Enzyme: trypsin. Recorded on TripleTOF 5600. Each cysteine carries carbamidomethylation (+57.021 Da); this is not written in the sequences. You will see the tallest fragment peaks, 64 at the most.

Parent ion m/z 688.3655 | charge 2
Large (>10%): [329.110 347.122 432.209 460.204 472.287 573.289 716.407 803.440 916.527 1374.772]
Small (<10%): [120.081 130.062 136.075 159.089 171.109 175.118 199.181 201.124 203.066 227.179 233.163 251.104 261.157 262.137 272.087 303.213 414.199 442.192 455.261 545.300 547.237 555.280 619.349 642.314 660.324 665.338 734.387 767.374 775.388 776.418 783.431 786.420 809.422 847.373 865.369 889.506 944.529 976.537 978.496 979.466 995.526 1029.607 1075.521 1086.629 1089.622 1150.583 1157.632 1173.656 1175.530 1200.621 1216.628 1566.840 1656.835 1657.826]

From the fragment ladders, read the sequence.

Precursor record: m/z 688.3655 | charge 2+ | neutral mass 1374.716 Da.

The y-ion series, read from the C-terminus, with a start of 19.018 (water plus a proton):
y1 175.118: +156.100 = R
y? 472.287: +297.169 = unidentified residues
y? 619.349: +147.062 = F
y? 716.407: +97.058 = P
y? 803.440: +87.033 = S
y? 916.527: +113.087 = L/I
y? 1029.607: +113.080 = L/I
y? 1086.629: +57.022 = G
y? 1173.656: +87.027 = S
Beyond the last y ion, up to the whole peptide (MH+): 202.07 = maybe A + M, or D + S; order not shown

b series | from N-terminus | start H+ (1.007):
b2 203.066: +202.059 = maybe A + M, or D + S; order not shown
b4 347.122: +144.056 = maybe G + S; order not shown
b5 460.204: +113.082 = L/I
b6 573.289: +113.085 = L/I
b7 660.324: +87.035 = S

Sequence with mass gaps: <202.059>SGLLSPF<297.169>R. I and L are not distinguished.

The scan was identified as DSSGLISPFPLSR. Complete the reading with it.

DS weighs 202.059, for the gap of 202.059.
PLS weighs 297.169, for the gap of 297.169.
Whole peptide: calculated 1374.714 Da, measured 1374.716.

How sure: confident
Fragment matches:
- 175.118: y1+
- 472.287: y4+
- 619.349: y5+
- 716.407: y6+
- 803.440: y7+
- 916.527: y8+
- 1029.607: y9+
- 1086.629: y10+
- 1173.656: y11+
- 203.066: b2+
- 347.122: b4+
- 460.204: b5+
- 573.289: b6+
- 660.324: b7+
- 455.261: y4-NH3+
- 786.420: y7-NH3+
- 272.087: b3-H2O+
- 329.110: b4-H2O+
- 442.192: b5-H2O+
- 555.280: b6-H2O+
- 642.314: b7-H2O+
- 432.209: a5+
- 201.124: int(IS)
- 120.081: imm. F